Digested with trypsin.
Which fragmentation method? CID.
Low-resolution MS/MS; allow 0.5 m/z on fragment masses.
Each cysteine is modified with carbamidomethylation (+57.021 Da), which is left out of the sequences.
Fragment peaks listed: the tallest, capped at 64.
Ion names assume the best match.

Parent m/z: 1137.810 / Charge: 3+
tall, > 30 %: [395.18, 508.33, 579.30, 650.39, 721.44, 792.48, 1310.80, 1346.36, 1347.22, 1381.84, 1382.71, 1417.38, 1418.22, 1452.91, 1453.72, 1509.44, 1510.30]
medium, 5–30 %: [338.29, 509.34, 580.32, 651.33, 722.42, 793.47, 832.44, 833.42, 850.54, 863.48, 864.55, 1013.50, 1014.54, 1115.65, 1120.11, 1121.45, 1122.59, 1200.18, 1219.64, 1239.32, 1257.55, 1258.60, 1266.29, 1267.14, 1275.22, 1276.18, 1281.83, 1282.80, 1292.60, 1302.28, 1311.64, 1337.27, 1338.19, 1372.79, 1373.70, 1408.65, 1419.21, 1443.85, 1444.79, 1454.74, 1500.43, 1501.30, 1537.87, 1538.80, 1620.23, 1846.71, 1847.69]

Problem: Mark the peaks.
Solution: 338.29 = y2, 395.18 = y3, 579.30 = y5, 650.39 = y6, 721.44 = y7, 792.48 = y8, 863.48 = y9, 1121.45 = y11, 1200.18 = y22^2, 1281.83 = y23^2, 1013.50 = b9, 1257.55 = b11, 1846.71 = b16, 1275.22 = b22^2, 1310.80 = b23^2, 1346.36 = b24^2, 1381.84 = b25^2, 1417.38 = b26^2, 1509.44 = b28^2, 1537.87 = b29^2, 832.44 = b8-18, 1266.29 = b22-18^2, 1337.27 = b24-18^2, 1500.43 = b28-18^2, 508.33 = y4 or b5, 850.54 = b8 or b15-18^2, 1372.79 = b25-18^2 or b12, 1443.85 = b27-18^2 or y26-18^2, 1452.91 = y26^2 or b27^2, 580.32 = y5 M+1, 651.33 = y6 M+1, 722.42 = y7 M+1, 793.47 = y8 M+1, 864.55 = y9 M+1, 1122.59 = y11 M+1, 1258.60 = b11 M+1, 1847.69 = b16 M+1

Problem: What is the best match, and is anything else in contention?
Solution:
- EPPLADNLYDEDDDDEGEEEEEAAAAAIGYR (0.99)